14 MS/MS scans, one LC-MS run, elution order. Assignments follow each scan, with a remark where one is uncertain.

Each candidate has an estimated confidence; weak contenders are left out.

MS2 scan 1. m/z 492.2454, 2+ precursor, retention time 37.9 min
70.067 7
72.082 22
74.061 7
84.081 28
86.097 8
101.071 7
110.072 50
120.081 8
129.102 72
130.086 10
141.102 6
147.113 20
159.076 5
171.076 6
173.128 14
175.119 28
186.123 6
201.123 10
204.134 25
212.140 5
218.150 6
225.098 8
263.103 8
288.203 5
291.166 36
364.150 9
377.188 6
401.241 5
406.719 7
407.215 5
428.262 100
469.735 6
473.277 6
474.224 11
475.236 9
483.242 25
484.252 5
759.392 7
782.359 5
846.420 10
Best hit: HSGRPGGM(+57.02)K - very low, 35%
Neutral mass: 982.476 Da
Matched peaks: immonium P = 70.067, immonium K-NH3 = 84.081, immonium H = 110.072, y1-H2O = 129.102, y1-NH3 = 130.086, y1 = 147.113, b2 = 225.098, precursor-H2O^2 = 483.242, y7 = 759.392, y8 = 846.420

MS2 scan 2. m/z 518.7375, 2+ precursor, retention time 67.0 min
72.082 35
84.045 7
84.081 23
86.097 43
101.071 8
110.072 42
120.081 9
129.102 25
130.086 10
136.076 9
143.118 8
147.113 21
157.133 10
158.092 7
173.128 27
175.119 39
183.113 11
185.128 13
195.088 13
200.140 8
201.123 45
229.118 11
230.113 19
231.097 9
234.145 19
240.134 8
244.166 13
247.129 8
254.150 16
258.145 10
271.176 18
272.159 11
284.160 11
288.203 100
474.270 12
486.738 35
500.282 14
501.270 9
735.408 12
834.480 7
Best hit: HGM(+15.99)FWQSK - low, 45%
Neutral mass: 1035.460 Da
Matched peaks: immonium Q-NH3 = 84.045, immonium K-NH3 = 84.081, immonium Q = 101.071, immonium H = 110.072, immonium F = 120.081, y1-H2O = 129.102, y1-NH3 = 130.086, y1 = 147.113, b2 = 195.088, y2 = 234.145, precursor-CH4SO^2 = 486.738

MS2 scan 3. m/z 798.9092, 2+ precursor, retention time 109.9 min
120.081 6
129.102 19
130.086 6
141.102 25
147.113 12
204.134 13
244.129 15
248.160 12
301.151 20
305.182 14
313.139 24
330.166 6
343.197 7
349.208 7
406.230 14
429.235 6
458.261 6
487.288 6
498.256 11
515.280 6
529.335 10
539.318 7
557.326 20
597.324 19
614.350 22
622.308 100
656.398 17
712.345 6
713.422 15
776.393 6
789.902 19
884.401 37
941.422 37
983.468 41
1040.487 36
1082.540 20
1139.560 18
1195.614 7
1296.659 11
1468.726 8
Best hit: KD(+57.02)TLVVGDDTFTTK - low, 50%; alternatively (+57.02)-KDTLVVGDDTFTTK - very low, 10%; alternatively KDTLVVGD(+57.02)DTFTTK - very low, 10%
Neutral mass: 1595.804 Da
Matched peaks (top candidate): immonium F = 120.081, y1-H2O = 129.102, y1-NH3 = 130.086, y1 = 147.113, y2 = 248.160, b2 = 301.151, y3 = 349.208, a4 = 487.288, b4-NH3 = 498.256, b4 = 515.280, y5 = 597.324, b5 = 614.350, y6 = 712.345, b6 = 713.422, precursor-H2O^2 = 789.902, y8 = 884.401, y9 = 983.468, y10 = 1082.540, y11 = 1195.614, y12 = 1296.659, y13 = 1468.726

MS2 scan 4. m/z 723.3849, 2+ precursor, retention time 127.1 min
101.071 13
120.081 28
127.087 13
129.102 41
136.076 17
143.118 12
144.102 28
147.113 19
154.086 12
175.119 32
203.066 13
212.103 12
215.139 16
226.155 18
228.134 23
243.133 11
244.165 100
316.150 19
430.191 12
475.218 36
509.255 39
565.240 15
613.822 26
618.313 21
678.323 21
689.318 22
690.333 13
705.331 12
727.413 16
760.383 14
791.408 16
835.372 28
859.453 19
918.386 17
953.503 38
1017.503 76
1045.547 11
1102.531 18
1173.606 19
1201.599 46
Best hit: FDGFRPDPVAVPK at M+1 - moderate, 80%
Neutral mass: 1444.755 Da (M+1 peak)
Matched peaks: immonium F = 120.081, y1-H2O = 129.102, y1 = 147.113, y2-H2O = 226.155, y2 = 244.165, b7 = 835.372, b10 = 1102.531, a11 = 1173.606, b11 = 1201.599

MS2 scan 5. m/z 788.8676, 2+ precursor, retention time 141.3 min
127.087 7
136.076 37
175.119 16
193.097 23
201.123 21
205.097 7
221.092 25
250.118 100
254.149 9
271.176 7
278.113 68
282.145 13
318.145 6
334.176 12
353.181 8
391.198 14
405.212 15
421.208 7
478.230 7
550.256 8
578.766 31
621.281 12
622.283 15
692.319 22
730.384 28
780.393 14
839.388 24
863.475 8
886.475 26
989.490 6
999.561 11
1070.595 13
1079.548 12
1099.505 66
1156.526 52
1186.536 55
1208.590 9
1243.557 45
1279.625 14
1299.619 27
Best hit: (+57.02)-GYISPYFATDTER - moderate, 70%
Neutral mass: 1575.721 Da
Matched peaks: immonium Y = 136.076, y1 = 175.119, int IS = 201.123, a2 = 250.118, b2 = 278.113, b3 = 391.198, y3 = 405.212, b4 = 478.230, y9^2 = 550.256, y5 = 621.281, y6 = 692.319, y7 = 839.388, y9 = 1099.505, y10 = 1186.536, y11 = 1299.619

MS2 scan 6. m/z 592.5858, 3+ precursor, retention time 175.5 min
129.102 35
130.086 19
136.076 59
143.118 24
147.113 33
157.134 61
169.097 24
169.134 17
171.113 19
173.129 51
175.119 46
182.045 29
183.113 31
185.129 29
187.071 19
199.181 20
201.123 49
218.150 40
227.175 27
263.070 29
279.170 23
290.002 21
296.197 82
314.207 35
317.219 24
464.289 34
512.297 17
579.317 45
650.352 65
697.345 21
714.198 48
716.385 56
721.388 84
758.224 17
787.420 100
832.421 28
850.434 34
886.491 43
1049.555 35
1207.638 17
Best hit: DM(+15.99)LLTDPAEAADFVAK and an iron(III) ion in place of three protons (+52.911 Da), position not fixed by the fragments - high, 90%
Neutral mass: 1774.736 Da
Matched peaks: y1-H2O = 129.102, y1-NH3 = 130.086, y1 = 147.113, y2-NH3 = 201.123, y2 = 218.150, b2 = 263.070, y3 = 317.219, y4 = 464.289, y5 = 579.317, y6 = 650.352, y7 = 721.388, b6 = 758.224, y8-H2O = 832.421, y8 = 850.434

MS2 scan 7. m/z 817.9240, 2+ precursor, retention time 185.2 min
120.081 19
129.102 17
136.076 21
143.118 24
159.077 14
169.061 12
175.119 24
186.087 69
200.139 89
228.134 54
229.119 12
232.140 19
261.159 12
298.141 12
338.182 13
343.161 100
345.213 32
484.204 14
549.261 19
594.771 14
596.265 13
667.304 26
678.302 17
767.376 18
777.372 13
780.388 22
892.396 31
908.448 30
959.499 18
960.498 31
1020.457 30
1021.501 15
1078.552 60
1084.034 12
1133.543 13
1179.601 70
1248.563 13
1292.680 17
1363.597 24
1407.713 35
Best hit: (+57.02)-GLDLTGLQIAEEYR - very low, 35%; alternatively (+57.02)-GLDITGLQIAEEYR - very low, 35%
Neutral mass: 1633.833 Da
Matched peaks (top candidate): immonium Y = 136.076, int TG = 159.077, y1 = 175.119, a2 = 200.139, b2 = 228.134, int LD = 229.119, y2 = 338.182, b3 = 343.161, y4 = 596.265, y5 = 667.304, y6 = 780.388, y7 = 908.448, y9 = 1078.552, y10 = 1179.601, y11 = 1292.680, y12 = 1407.713

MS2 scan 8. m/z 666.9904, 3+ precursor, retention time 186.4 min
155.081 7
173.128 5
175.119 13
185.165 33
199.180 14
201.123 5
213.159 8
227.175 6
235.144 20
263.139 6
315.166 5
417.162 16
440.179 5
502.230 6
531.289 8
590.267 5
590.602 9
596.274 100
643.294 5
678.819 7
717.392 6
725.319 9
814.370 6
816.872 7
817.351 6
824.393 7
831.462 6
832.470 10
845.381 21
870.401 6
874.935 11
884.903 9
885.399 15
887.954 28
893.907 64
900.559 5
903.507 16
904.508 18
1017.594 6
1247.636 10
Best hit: LVPGFEAPVNLVYSEGNR, carrying a calcium ion in place of two protons (+37.947 Da) at an undetermined site - low, 40%
Neutral mass: 1997.949 Da
Matched peaks: y1 = 175.119, a2 = 185.165, b2 = 213.159, y16^3 = 596.274, y6 = 725.319, y14^2 = 816.872, y7 = 824.393, y15^2 = 845.381, y16-H2O^2 = 884.903, y16-NH3^2 = 885.399, y16^2 = 893.907, y11 = 1247.636

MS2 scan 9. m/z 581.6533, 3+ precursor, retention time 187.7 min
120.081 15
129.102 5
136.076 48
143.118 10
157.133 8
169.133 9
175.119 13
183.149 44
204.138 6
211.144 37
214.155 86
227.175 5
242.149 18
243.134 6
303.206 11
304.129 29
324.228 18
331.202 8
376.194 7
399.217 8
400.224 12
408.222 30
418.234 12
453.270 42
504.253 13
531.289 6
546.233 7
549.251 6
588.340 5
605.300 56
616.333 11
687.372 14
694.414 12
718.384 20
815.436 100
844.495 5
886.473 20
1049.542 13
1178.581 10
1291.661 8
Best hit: (+57.02)-AIPLLEYAPITQNSR - low, 60%
Neutral mass: 1741.938 Da
Matched peaks: immonium Y = 136.076, y1 = 175.119, int IP-CO = 183.149, int IP = 211.144, a2 = 214.155, int LL = 227.175, b2 = 242.149, int LE = 243.134, int IPL = 324.228, y3 = 376.194, y7-H2O^2 = 399.217, y7^2 = 408.222, int PLLE = 453.270, y4 = 504.253, y5 = 605.300, int PLLEY = 616.333, int PLLEYA = 687.372, b6 = 694.414, y6 = 718.384, y7 = 815.436, y8 = 886.473, y9 = 1049.542, y10 = 1178.581, y11 = 1291.661

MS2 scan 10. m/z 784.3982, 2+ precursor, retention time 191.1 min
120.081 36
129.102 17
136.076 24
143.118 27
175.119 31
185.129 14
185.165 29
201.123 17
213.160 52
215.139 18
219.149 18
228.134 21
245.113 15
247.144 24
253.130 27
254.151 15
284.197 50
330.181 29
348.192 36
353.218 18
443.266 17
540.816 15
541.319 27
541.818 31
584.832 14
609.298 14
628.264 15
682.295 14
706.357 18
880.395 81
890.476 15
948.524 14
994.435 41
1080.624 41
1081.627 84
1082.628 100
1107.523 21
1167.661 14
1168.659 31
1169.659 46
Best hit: VFTLLNPTWDQPH - very high, 99%
Modified residues: none
Monoisotopic mass: 1566.7831 Da
Share of listed intensity explained: 29%
Cleavages seen: 7 of 12
Neutral mass: 1566.782 Da
Peptide ends: one end was not made by the enzyme
Matched peaks: immonium F = 120.081, a2 = 219.149, b2 = 247.144, y2 = 253.130, b3-H2O = 330.181, b3 = 348.192, b4-H2O = 443.266, y5 = 682.295, y7 = 880.395, y8 = 994.435, y9 = 1107.523

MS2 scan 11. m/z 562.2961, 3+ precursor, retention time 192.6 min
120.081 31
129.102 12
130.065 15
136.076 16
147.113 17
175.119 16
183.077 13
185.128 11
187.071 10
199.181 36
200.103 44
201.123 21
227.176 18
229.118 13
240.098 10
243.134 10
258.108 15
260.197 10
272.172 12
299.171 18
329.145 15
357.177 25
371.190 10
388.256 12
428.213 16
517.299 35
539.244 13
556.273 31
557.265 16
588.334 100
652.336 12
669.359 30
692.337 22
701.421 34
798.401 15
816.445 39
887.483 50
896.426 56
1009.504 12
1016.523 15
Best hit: AQVEQLEADLAEQLK - very high, 99%
Modified residues: none
Monoisotopic mass: 1683.8679 Da
Share of listed intensity explained: 72%
Cleavages seen: 13 of 14
Neutral mass: 1683.866 Da
Peptide ends: one end was not made by the enzyme
Matched peaks: y1-H2O = 129.102, y1 = 147.113, b2-NH3 = 183.077, int LA = 185.128, int AD = 187.071, b2 = 200.103, int VE-CO = 201.123, int VE = 229.118, int EQ-H2O = 240.098, int LE = 243.134, int EQ = 258.108, y2 = 260.197, b3 = 299.171, int AEQ = 329.145, int QVE = 357.177, int EQL = 371.190, y3 = 388.256, b4 = 428.213, y4 = 517.299, b5-NH3 = 539.244, b5 = 556.273, y5 = 588.334, b6-NH3 = 652.336, b6 = 669.359, y6 = 701.421, b7 = 798.401, y7 = 816.445, y8 = 887.483, y9 = 1016.523

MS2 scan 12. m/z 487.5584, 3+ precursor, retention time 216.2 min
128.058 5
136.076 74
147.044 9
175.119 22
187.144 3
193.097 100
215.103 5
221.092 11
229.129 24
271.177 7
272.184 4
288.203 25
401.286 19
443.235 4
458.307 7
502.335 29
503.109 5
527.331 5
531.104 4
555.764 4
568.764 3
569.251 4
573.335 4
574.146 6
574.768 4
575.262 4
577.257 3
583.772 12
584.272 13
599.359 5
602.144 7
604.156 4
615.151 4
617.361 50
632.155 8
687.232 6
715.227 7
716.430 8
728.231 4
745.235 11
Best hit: GYSAEAIVDTILR + an iron(III) ion in place of three protons (+52.911 Da) (site open) - high, 90%
Neutral mass: 1459.653 Da
Matched peaks: immonium Y = 136.076, y1 = 175.119, a2 = 193.097, int VD = 215.103, b2 = 221.092, y2-NH3 = 271.177, y2 = 288.203, y3 = 401.286, y4 = 502.335, y10-NH3^2 = 568.764, a6 = 604.156, y5 = 617.361, b6 = 632.155, y6 = 716.430, b7 = 745.235

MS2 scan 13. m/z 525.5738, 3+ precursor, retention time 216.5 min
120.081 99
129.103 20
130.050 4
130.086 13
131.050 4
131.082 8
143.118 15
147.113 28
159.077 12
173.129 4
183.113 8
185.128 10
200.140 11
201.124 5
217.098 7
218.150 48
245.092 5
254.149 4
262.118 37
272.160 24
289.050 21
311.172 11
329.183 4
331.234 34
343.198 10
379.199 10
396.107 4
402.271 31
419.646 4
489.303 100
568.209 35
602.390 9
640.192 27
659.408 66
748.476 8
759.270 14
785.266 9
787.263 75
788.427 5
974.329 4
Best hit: FNIPDFEGLSALAK + an iron(III) ion in place of three protons (+52.911 Da) (site open) - high, 90%
Neutral mass: 1573.700 Da
Matched peaks: immonium F = 120.081, y1-H2O = 129.103, y1-NH3 = 130.086, int SA-CO = 131.082, y1 = 147.113, int SA = 159.077, int AL = 185.128, y2-H2O = 200.140, y2-NH3 = 201.124, y2 = 218.150, b2-NH3 = 245.092, int LSA-H2O = 254.149, b2 = 262.118, int LSA = 272.160, int GLSA = 329.183, y3 = 331.234, int SALA = 343.198, y4 = 402.271, y5 = 489.303, y6 = 602.390, b5 = 640.192, y7 = 659.408, a6 = 759.270, b6 = 787.263

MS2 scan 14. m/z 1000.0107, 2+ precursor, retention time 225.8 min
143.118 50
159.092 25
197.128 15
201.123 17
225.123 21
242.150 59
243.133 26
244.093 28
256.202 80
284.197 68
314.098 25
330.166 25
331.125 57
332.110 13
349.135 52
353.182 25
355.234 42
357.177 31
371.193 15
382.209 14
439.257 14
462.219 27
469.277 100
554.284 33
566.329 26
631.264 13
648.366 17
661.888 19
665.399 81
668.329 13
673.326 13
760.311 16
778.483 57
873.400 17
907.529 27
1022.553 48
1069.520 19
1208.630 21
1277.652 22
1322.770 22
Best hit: (+57.02)-LLANPVIEDWSLELQDS - moderate, 75%
Neutral mass: 1998.007 Da
Matched peaks: a1 = 143.118, immonium W = 159.092, int PV = 197.128, int SL = 201.123, int IE-H2O = 225.123, int LQ = 242.150, int IE = 243.133, int QD = 244.093, a2 = 256.202, b2 = 284.197, int SLE = 330.166, y3-H2O = 331.125, y3-NH3 = 332.110, y3 = 349.135, int ELQ-H2O = 353.182, b3 = 355.234, int LQD = 357.177, int ELQ = 371.193, int ANPV = 382.209, int PVIE = 439.257, y4 = 462.219, b4 = 469.277, int PVIED = 554.284, b5 = 566.329, b6-NH3 = 648.366, b6 = 665.399, b7 = 778.483, b8 = 907.529, b9 = 1022.553, b10 = 1208.630, b11-H2O = 1277.652

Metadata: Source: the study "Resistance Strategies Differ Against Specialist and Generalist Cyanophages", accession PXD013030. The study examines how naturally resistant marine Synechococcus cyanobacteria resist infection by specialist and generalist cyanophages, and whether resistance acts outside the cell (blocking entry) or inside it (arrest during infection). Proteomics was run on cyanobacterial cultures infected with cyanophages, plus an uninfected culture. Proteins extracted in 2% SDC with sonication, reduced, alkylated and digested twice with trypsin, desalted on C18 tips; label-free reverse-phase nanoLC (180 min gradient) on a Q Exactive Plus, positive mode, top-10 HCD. Conditions of this sample: organism: Synechococcus; treatment: cyanophage infection. Proteolysis: trypsin. Peptide fragmentation: HCD.